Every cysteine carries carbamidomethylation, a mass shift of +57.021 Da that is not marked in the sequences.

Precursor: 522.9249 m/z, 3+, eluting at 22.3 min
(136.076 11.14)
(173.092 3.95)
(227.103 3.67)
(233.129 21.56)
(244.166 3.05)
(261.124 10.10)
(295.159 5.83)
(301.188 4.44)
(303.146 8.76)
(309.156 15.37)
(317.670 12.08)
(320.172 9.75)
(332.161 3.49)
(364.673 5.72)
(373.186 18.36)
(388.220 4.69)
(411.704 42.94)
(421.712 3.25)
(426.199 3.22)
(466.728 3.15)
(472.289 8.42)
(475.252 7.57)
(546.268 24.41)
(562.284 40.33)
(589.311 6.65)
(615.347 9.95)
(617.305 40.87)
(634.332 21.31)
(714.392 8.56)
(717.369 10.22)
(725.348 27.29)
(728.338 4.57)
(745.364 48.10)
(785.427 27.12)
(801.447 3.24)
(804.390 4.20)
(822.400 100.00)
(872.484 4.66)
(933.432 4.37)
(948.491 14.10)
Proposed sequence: YRPEAQPYSSSGPK
ID confidence: 0.99
PTMs: none; Chemical formula: C69H103N19O23; Monoisotopic mass: 1565.7474 Da; Explained intensity: 75%; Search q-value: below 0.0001
Fragment assignments:
822.400 → y8
745.364 → b6
411.704 → y8++
617.305 → b5
562.284 → y6
725.348 → y7
546.268 → b4
373.186 → b6++
309.156 → b5++
136.076 → imm. Y
717.369 → a6
320.172 → b2
303.146 → b2-NH3
475.252 → y5
589.311 → a5
364.673 → b6-NH3++
388.220 → y4
728.338 → b6-NH3
301.188 → y3
933.432 → y9-NH3
804.390 → y8-H2O
227.103 → internal PE
421.712 → b7++
426.199 → internal PEAQ
466.728 → y9-H2O++
244.166 → y2
Likely co-fragmented peptide: PYANQPTVR (2+, m/z 523.28): b2 261.124, b3 332.161, y4 472.289, y6 714.392, y7 785.427, y8 948.491

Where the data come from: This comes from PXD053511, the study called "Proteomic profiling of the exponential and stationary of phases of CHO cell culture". Biological source: Cricetulus griseus. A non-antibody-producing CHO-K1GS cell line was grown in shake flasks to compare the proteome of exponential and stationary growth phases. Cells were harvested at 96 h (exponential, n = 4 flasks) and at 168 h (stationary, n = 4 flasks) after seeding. Conditions of this sample: strain: CHO-K1GS (non-antibody producing); material: cell pellet; medium: CD FortiCHO with 4 mM L-glutamine; treatment: cycloheximide before harvest; dose: 100 µg/ml for 5 min; time: 96 h (exponential phase). Protease for the digest: trypsin. These are HCD spectra acquired on Orbitrap Eclipse.